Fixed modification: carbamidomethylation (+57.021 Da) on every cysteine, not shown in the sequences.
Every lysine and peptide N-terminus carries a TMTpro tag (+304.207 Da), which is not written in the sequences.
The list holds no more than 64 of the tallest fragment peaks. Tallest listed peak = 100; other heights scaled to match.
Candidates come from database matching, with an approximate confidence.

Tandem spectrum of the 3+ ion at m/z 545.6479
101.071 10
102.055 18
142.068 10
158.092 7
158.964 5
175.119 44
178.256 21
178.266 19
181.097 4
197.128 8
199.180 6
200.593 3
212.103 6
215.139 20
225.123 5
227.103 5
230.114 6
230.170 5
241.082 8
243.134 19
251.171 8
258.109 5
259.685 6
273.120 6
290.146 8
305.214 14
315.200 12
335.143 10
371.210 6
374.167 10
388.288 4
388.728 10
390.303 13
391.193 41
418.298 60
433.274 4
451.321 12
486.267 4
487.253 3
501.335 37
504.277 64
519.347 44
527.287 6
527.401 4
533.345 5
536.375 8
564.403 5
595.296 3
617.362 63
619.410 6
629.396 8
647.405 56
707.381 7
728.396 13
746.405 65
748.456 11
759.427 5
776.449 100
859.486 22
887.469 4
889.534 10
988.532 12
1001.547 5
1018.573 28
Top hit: LTQELEILTDR - very strong
Chemical formula: C65[13C]7H124N16[15N]2O24
Theoretical neutral mass: 1633.9211 Da
Precursor mass error: +0.4 ppm
Intensity explained: 81%
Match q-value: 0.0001
Source protein: Guanylate cyclase soluble subunit beta-1 (Gucy1b1, O54865)
Species: Mus musculus
Residues whose order the peaks leave open: none
Annotated peaks: y(1) 175.12, y(2) 290.15, y(3) 391.19, y(4) 504.28, y(5) 617.36, y(6) 746.41, y(7) 859.49, y(8) 988.53, b(1) 418.30, b(2) 519.35, b(3) 647.41, b(4) 776.45, b(5) 889.53, b(6) 1018.57, y(1)-NH3 158.09, y(2)-NH3 273.12, y(3)-NH3 374.17, y(4)-H2O 486.27, y(4)-NH3 487.25, y(6)-H2O 728.40, b(2)-H2O 501.34, b(3)-H2O 629.40, b(4)-NH3 759.43, b(6)-NH3 1001.55, a(1) 390.30, a(3) 619.41, a(4) 748.46, LT-H2O internal 197.13, TQ-H2O internal 212.10, LT internal 215.14, EL-H2O internal 225.12, TQ internal 230.11, EL internal 243.13, QE internal 258.11, Imm-Q 101.07, Imm-E 102.06, cleaved tag 305.21

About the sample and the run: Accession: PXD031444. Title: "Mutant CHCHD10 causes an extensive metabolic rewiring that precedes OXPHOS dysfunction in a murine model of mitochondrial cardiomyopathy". Species: Mus musculus. Experimental condition: material: heart. Digestion of the proteins employed trypsin. Note that the data were acquired on Orbitrap Fusion Lumos with HCD fragmentation.